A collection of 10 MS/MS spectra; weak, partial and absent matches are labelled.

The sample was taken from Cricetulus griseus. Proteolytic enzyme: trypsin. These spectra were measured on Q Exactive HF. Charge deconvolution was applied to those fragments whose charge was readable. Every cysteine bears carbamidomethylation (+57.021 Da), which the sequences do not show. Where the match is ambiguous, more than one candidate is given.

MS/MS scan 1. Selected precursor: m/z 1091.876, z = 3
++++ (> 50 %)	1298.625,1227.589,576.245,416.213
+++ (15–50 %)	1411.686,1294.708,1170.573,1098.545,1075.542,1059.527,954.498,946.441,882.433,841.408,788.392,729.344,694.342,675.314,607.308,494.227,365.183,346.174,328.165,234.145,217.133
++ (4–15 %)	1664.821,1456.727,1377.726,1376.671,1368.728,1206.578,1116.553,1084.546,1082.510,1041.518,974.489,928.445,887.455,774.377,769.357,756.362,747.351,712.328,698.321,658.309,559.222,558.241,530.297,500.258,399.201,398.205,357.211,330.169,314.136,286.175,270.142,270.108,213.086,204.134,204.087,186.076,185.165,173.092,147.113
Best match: TAIAMGMAQALGPDTP(ox)FTAIAGSEIFSLEMSK with an M+1 precursor
Match confidence: 65%
Could also be: TAIAMGMAQALGP(ox)DTPFTAIAGSEIFSLEMSK with an M+1 precursor (confidence 35%)
Too few site-determining ions to place the modification firmly.
Fragment matches (best match):
147.113: y1
234.145: y2
365.183: y3
494.227: y4
607.308: y5
694.342: y6
841.408: y7
954.498: y8
1170.573: y10
1227.589: y11
1298.625: y12
173.092: b2
286.175: b3
357.211: b4
747.351: b8
946.441: b10
1059.527: b11
1116.553: b12
658.309: b7-H2O
729.344: b8-H2O
928.445: b10-H2O
1041.518: b11-H2O
1098.545: b12-H2O
213.086: internal PD
270.108: internal GPD
314.136: internal PDT

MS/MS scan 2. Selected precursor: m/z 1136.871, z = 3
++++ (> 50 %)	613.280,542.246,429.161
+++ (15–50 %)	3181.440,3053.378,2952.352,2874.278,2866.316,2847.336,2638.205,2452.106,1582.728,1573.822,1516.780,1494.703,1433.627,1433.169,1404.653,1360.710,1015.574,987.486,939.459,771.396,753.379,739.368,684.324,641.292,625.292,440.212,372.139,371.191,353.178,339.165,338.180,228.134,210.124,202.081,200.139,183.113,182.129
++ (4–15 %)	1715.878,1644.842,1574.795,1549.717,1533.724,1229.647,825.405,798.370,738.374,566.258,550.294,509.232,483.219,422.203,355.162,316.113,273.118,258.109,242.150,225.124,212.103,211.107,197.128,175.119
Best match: QVQTSGGLWTECIAQLSPEQQAAIQELLNSA + a calcium ion in place of two protons (+37.947 Da) (site open)
Match confidence: 40%
Fragment matches:
1549.717: y14
2452.106: y22
2638.205: y23
2952.352: y27
3053.378: y28
3181.440: y29
228.134: b2
771.396: b8
273.118: y3-H2O
2847.336: y26-H2O
210.124: b2-H2O
211.107: b2-NH3
338.180: b3-H2O
339.165: b3-NH3
440.212: b4-NH3
641.292: b7-NH3
753.379: b8-H2O
939.459: b9-H2O
2874.278: b26-H2O
200.139: a2
202.081: internal SGG
353.178: internal IQE-H2O
371.191: internal IQE

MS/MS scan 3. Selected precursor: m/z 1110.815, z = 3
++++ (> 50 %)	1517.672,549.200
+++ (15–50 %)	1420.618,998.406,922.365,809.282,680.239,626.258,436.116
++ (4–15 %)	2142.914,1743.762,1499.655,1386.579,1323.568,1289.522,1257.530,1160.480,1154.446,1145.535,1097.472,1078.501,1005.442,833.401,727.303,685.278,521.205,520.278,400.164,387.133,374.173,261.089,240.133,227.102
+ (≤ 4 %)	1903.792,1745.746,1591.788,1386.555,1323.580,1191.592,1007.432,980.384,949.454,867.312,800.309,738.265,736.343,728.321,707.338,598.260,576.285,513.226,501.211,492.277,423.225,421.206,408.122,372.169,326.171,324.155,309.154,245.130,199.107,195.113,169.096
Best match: CEYLMELM(ox)TPAACPEPPPEVPTDGDHDEL with an M+1 precursor
Match confidence: 85%
Calculated mass: 3328.3920 Da; Intensity explained: 51%
Fragment matches:
513.226: y4
685.278: y6
800.309: y7
998.406: y9
1097.472: y10
1323.568: y12
1420.618: y13
1517.672: y14
1743.762: y16
1903.792: y17
2142.914: y20
980.384: y9-H2O
1499.655: y14-H2O
240.133: internal PAA
324.155: internal PEP
326.171: internal PEV
374.173: internal LME
387.133: internal CPE
400.164: internal PAAC
421.206: internal PEPP
423.225: internal PPEV
520.278: internal PPPEV
521.205: internal MELM(ox)
626.258: internal PAACPE

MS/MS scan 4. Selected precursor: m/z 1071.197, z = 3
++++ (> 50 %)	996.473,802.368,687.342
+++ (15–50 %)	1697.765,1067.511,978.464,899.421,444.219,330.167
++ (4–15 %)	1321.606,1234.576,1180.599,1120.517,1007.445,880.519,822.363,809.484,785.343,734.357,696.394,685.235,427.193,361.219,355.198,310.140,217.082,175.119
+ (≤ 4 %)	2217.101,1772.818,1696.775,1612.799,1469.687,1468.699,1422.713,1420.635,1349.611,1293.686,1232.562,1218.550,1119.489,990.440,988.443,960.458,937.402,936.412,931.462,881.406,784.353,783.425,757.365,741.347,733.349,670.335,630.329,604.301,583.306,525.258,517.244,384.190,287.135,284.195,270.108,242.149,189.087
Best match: GILSQAMVMCASSPEKVEILAPPN(deam)GSVPGDR
Match confidence: 90%
Calculated mass: 3210.5723 Da; Intensity explained: 68%; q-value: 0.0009
Fragment matches:
175.119: y1
444.219: y4
687.342: y7
802.368: y8
899.421: y9
996.473: y10
1067.511: y11
1180.599: y12
1293.686: y13
1422.713: y14
284.195: b3
427.193: y4-NH3
784.353: y8-H2O
785.343: y8-NH3
881.406: y9-H2O
978.464: y10-H2O
525.258: y11-H2O^2
270.108: internal PN(deam)G
287.135: internal SQA
310.140: internal PPN(deam)
355.198: internal PEK
583.306: internal PEKVE
696.394: internal PEKVEI

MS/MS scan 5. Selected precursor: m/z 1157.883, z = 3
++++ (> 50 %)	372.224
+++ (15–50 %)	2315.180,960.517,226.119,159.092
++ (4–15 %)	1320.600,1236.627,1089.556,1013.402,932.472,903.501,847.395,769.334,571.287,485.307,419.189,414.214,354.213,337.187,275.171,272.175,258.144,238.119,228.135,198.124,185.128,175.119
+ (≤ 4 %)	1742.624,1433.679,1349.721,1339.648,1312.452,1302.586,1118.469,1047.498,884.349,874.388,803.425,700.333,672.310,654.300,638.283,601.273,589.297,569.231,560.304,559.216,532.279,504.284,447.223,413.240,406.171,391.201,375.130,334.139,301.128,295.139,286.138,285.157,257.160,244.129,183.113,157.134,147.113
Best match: ALLDFKDEN(deam)GDTIMAGDEWLFEGPGTYIPQK
Match confidence: 98%
Calculated mass: 3470.6228 Da; Intensity explained: 70%; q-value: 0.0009
Fragment matches:
147.113: y1
275.171: y2
372.224: y3
485.307: y4
903.501: y8
960.517: y9
1089.556: y10
1236.627: y11
1349.721: y12
185.128: b2
413.240: b4
560.304: b5
803.425: b7
932.472: b8
1047.498: b9
1320.600: b12
1433.679: b13
257.160: y2-H2O
258.144: y2-NH3
354.213: y3-H2O
601.273: b11-H2O^2
1302.586: b12-H2O
157.134: a2
198.124: internal PQ-CO
226.119: internal PQ
244.129: internal KD
334.139: internal FEG
419.189: internal PGTY
447.223: internal LFEG
504.284: internal LDFK
532.279: internal PGTYI
159.092: immonium W

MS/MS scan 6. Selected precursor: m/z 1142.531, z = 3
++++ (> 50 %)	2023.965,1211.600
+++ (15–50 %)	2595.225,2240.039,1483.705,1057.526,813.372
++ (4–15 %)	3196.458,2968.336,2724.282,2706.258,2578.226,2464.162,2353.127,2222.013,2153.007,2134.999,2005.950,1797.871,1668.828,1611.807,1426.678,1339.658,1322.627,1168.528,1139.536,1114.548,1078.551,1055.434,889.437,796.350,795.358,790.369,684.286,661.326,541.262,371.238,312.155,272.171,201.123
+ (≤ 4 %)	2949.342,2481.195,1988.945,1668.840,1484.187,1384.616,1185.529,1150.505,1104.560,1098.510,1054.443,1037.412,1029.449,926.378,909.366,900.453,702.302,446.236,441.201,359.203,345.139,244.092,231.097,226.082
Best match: EVTENEQNQLSEPEEGKGSQPGPAVESQSSPR with an M+1 precursor
Match confidence: 99%
Calculated mass: 3423.5662 Da; Intensity explained: 82%; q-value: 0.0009
Fragment matches:
272.171: y2
359.203: y3
446.236: y4
661.326: y6
790.369: y7
889.437: y8
1057.526: y10
1114.548: y11
1211.600: y12
1339.658: y13
1426.678: y14
1483.705: y15
1611.807: y16
1668.828: y17
1797.871: y18
2023.965: y20
2153.007: y21
2240.039: y22
2353.127: y23
2481.195: y24
2595.225: y25
3196.458: y30
1185.529: b10
1322.627: y13-NH3
2005.950: y20-H2O
2134.999: y21-H2O
2222.013: y22-H2O
2464.162: y24-NH3
2706.258: y26-NH3
2949.342: y28-NH3
312.155: b3-H2O
441.201: b4-H2O
684.286: b6-H2O
926.378: b8-H2O
1054.443: b9-H2O
1055.434: b9-NH3
201.123: a2
226.082: internal EN-H2O
231.097: internal TE
244.092: internal EN
345.139: internal TEN
541.262: internal PEEGK

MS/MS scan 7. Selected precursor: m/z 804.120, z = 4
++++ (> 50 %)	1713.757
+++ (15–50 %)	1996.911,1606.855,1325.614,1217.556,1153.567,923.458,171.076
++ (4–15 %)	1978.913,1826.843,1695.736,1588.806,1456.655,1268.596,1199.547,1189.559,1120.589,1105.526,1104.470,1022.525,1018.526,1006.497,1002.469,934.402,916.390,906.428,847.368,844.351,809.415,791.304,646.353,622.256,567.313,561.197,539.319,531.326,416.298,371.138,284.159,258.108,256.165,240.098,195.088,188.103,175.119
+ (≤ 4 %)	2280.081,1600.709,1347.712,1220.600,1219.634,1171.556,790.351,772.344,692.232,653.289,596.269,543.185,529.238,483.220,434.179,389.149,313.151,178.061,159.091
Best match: GHP(ox)GSP(ox)GPAGSP(ox)GLP(ox)GLP(ox)GSMGDMVNYDDIKR
Match confidence: 70%
Fragment matches:
175.119: y1
416.298: y3
531.326: y4
646.353: y5
809.415: y6
923.458: y7
1022.525: y8
1153.567: y9
1268.596: y10
1325.614: y11
1456.655: y12
772.344: y13^2
1600.709: y14
1713.757: y15
1826.843: y16
1996.911: y18
2280.081: y21
195.088: b2
622.256: b7
790.351: b9
847.368: b10
934.402: b11
1104.470: b13
1217.556: b14
906.428: y7-NH3
1695.736: y15-H2O
1978.913: y18-H2O
434.179: b5-H2O
916.390: b11-H2O
1199.547: b14-H2O
1189.559: a14
171.076: internal P(ox)G
240.098: internal P(ox)GS-H2O
258.108: internal P(ox)GS
284.159: internal P(ox)GL
313.151: internal PAGS
389.149: internal P(ox)GSM
483.220: internal P(ox)GPAGS
561.197: internal P(ox)GSMGD
567.313: internal P(ox)GLP(ox)GL

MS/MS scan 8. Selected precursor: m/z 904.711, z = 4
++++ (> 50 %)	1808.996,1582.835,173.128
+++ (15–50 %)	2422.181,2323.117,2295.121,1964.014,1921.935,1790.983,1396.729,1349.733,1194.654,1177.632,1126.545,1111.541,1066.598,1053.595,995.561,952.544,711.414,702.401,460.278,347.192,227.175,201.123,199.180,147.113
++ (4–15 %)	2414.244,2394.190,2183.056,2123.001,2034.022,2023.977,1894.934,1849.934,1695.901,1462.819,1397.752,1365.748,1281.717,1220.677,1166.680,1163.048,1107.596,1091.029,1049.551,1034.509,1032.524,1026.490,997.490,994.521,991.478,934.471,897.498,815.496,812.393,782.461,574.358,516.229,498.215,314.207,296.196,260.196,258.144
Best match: SLEDALSQTASVTLQAITAQNAAVQAVNAHSNILK plus a calcium ion in place of two protons (+37.947 Da), site not determined
Match confidence: 40%
Fragment matches:
147.113: y1
260.196: y2
574.358: y5
711.414: y6
782.461: y7
995.561: y9
1066.598: y10
1194.654: y11
1281.717: y25^2
201.123: b2
2323.117: b23
2422.181: b24
1177.632: y11-NH3
173.128: a2
2295.121: a23
2394.190: a24
258.144: internal ASV
296.196: internal VTL-H2O
314.207: internal VTL

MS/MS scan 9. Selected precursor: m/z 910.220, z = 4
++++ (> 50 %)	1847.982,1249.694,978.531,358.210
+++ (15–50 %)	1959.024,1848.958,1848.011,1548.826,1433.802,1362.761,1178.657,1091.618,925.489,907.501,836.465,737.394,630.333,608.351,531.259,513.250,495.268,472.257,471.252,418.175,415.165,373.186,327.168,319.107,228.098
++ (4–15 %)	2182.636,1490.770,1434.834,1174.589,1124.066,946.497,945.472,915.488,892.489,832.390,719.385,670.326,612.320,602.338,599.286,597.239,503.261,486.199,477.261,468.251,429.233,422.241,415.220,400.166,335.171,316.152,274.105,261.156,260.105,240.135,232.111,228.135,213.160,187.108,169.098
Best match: SACVLVSDILGSATGDVQPAM(ox)DAIASLAAVELHPGGK with an M+1 precursor
Match confidence: 90%
Calculated mass: 3635.8175 Da; Intensity explained: 63%; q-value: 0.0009
Fragment matches:
261.156: y3
358.210: y4
495.268: y5
608.351: y6
737.394: y7
836.465: y8
907.501: y9
978.531: y10
1091.618: y11
1178.657: y12
1249.694: y13
1362.761: y14
1433.802: y15
1548.826: y16
319.107: b3
418.175: b4
531.259: b5
630.333: b6
832.390: b8
945.472: b9
187.108: y2-NH3
719.385: y7-H2O
400.166: b4-H2O
513.250: b5-H2O
612.320: b6-H2O
503.261: a5
169.098: internal PA
213.160: internal VL
228.135: internal VQ
232.111: internal CV-CO
260.105: internal CV
274.105: internal TGD
316.152: internal SDI
415.220: internal LVSD
429.233: internal SDIL
472.257: internal CVLV

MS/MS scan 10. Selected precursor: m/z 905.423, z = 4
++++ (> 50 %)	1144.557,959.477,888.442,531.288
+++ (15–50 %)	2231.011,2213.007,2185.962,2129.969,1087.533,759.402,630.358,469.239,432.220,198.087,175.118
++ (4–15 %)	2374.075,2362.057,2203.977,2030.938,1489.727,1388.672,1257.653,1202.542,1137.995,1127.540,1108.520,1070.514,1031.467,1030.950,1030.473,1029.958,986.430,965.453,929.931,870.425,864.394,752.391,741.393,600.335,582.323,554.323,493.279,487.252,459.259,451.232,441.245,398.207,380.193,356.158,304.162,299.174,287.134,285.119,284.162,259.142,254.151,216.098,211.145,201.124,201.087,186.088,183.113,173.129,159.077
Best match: ASGASILSTLANLEGEETFEATMLGQAEEVVQER with a calcium ion in place of two protons (+37.947 Da) (unlocalised)
Match confidence: 90%
Fragment matches:
175.118: y1
304.162: y2
432.220: y3
531.288: y4
630.358: y5
759.402: y6
888.442: y7
959.477: y8
1087.533: y9
1144.557: y10
1257.653: y11
1388.672: y12
1489.727: y13
864.394: y15^2
159.077: b2
216.098: b3
287.134: b4
487.252: b6
600.335: b7
2129.969: b21
2231.011: b22
2362.057: b23
741.393: y6-H2O
870.425: y7-H2O
1070.514: y9-NH3
1127.540: y10-NH3
198.087: b3-H2O
356.158: b5-H2O
469.239: b6-H2O
582.323: b7-H2O
2213.007: b22-H2O
259.142: a4
459.259: a6
173.129: internal SI-CO
183.113: internal SI-H2O
186.088: internal AN
201.087: internal AE
201.124: internal SI
299.174: internal LAN